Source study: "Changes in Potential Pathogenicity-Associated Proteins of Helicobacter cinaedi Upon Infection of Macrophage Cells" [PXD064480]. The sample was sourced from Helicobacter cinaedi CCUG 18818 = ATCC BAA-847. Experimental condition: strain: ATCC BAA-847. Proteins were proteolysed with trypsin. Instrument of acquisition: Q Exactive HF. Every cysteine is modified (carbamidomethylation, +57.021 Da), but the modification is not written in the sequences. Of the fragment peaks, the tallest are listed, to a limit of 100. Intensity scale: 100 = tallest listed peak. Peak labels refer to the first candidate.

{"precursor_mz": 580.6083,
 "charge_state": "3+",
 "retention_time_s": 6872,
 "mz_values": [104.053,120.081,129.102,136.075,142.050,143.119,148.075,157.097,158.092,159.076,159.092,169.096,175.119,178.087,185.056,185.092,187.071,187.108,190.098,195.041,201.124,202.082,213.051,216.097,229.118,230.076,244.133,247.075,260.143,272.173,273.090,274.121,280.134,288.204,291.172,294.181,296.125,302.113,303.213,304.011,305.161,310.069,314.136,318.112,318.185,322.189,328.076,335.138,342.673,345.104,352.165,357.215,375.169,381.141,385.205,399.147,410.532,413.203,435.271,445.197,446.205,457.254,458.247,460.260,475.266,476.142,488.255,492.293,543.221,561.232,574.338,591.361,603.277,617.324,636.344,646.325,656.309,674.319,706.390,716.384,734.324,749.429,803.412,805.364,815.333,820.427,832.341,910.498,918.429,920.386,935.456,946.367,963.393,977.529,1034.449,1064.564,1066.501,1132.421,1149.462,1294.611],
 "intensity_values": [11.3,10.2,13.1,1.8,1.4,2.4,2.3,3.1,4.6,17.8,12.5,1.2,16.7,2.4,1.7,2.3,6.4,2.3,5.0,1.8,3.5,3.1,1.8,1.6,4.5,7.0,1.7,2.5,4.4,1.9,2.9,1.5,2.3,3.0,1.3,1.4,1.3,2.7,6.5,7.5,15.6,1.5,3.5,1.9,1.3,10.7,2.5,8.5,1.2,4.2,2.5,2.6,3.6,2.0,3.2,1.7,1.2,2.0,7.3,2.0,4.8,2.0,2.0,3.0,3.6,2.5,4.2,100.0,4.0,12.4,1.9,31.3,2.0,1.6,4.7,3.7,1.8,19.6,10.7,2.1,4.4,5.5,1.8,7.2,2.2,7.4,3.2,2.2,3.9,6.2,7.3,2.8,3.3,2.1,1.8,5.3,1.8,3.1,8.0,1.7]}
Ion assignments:
imm(M): 104.053
imm(F): 120.081
int. VG-CO: 129.102
int. VG: 157.097
y1-NH3: 158.092
a2: 159.076
y1: 175.119
b2: 187.071
int. DI-CO: 201.124
int. DN-CO: 202.082
int. DI: 229.118
int. DN: 230.076
int. MD: 247.075
int. MK: 260.143
y2-NH3: 305.161
b3: 318.112
y2: 322.189
int. DND: 345.104
int. KDI: 357.215
int. MKD: 375.169
y3: 435.271
b4: 446.205
y4-NH3: 475.266
int. MDND: 476.142
int. MKDI: 488.255
y4: 492.293
b5-H2O: 543.221
b5: 561.232
y5-NH3: 574.338
y5: 591.361
a6: 646.325
b6-H2O: 656.309
b6: 674.319
y6: 706.390
y7-NH3: 803.412
b7: 805.364
y7: 820.427
y8-NH3: 918.429
b8: 920.386
y8: 935.456
y9: 1066.501
b10-NH3: 1132.421
b10: 1149.462
y11: 1294.611
First choice: N[Deamidated]AMKDIMDNDVGIFR (near certain, 99%)
Elemental formula: C73H118N20O25S2 | Precursor mass error: +0.7 ppm | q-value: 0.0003 | Taxon: Helicobacter cinaedi | Observed mass: 1738.803 Da | Residues whose order the peaks leave open: N1-A2